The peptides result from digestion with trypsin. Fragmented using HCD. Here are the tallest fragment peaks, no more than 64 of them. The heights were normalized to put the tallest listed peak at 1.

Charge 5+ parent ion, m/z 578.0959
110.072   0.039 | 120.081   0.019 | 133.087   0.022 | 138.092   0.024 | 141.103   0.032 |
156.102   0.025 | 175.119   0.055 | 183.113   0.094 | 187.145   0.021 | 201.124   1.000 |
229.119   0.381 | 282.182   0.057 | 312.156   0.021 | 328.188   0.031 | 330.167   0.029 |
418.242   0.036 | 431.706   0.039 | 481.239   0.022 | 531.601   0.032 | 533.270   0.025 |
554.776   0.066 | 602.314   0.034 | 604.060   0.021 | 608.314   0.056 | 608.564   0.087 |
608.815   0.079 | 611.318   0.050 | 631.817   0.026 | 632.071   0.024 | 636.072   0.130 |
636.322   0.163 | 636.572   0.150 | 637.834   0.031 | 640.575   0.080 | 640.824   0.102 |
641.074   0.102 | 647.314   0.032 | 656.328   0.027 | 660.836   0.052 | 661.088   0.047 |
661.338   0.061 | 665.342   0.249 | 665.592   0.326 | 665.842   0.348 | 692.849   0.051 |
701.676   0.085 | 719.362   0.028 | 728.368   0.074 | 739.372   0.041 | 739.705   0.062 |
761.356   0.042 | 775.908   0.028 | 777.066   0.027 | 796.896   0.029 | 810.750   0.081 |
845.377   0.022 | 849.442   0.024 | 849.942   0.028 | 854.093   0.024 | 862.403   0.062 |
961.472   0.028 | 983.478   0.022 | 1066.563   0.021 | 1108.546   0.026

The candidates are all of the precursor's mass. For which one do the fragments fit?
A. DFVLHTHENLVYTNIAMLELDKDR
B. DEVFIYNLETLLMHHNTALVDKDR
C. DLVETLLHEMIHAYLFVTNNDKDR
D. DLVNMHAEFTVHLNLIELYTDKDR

Option C. Matched b and y ions stand at 4 for A, 3 for B, 23 for C and 5 for D.

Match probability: 0.99
Peak assignments:
110.072 → imm(H)
120.081 → imm(F)
175.119 → y1
201.124 → a2
229.119 → b2
312.156 → internal-VET-H2O
328.188 → b3
330.167 → internal-VET
418.242 → y3
431.706 → y7²⁺
481.239 → y8²⁺
531.601 → y13³⁺
533.270 → y4
554.776 → y9²⁺
602.314 → y10-H2O²⁺
611.318 → y10²⁺
647.314 → y5
692.849 → y11²⁺
701.676 → y17³⁺
719.362 → y12-H2O²⁺
728.368 → y12²⁺
739.372 → y18³⁺
739.705 → y18³⁺ M+1
761.356 → y6
777.066 → y19³⁺
796.896 → y13²⁺
810.750 → y20³⁺
845.377 → y7-NH3
862.403 → y7
961.472 → y8
983.478 → y16²⁺
1108.546 → y9